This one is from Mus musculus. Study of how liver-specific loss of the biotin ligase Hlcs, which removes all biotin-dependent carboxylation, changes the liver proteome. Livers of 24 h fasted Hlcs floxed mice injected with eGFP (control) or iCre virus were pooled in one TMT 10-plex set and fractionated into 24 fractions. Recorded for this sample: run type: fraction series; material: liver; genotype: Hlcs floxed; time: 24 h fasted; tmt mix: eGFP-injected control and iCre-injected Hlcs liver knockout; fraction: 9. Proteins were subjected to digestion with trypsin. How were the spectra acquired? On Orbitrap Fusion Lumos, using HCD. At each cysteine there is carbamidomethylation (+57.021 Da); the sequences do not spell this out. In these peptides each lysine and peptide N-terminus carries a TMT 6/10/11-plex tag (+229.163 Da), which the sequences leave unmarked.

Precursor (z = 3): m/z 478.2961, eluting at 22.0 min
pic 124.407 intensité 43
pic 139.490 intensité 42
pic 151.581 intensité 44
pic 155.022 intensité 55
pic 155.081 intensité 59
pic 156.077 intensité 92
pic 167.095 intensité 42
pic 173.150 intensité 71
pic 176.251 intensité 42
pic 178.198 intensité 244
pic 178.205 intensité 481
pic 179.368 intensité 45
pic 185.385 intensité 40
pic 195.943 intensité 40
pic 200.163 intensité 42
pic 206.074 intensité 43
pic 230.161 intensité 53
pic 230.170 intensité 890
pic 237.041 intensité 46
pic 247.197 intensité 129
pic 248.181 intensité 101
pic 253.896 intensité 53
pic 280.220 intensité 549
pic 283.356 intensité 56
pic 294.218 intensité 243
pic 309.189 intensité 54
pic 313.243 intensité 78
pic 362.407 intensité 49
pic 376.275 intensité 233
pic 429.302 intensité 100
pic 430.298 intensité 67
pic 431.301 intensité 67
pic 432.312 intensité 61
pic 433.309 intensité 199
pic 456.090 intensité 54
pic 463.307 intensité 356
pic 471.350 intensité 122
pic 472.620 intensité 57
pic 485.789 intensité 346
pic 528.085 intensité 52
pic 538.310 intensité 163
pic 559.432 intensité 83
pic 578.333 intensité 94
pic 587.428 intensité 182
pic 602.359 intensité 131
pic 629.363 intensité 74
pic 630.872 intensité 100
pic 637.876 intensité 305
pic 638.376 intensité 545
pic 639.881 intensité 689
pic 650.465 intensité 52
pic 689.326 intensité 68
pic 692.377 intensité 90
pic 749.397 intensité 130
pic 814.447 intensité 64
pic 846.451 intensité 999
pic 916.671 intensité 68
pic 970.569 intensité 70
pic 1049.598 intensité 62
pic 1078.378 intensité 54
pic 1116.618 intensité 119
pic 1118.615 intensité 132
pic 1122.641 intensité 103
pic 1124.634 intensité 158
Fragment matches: 376.275 is y1 +K, 463.307 is y2 +S, 578.333 is y3 +D, 692.377 is y4 +N, 749.397 is y5 +G, 846.451 is y6 +P, 587.428 is b1 +K, 294.218 is b1^2, 970.569 is b5, 485.789 is b5^2, 559.432 is a1, 472.620 is precursor-NH3^3, 230.170 is intact tag
Call: KPGNDSK
Posterior probability: 99%
Chemical formula: C54[13C]12H112N13[15N]3O18; Theoretical neutral mass: 1431.8654 Da; Error: +0.7 ppm; Explained intensity: 38%; Bonds covered: 6 of 6; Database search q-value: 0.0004; From protein: Histone-lysine N-methyltransferase 2D (Kmt2d, Q6PDK2); Residues: 281-287; Measured neutral mass: 1431.866 Da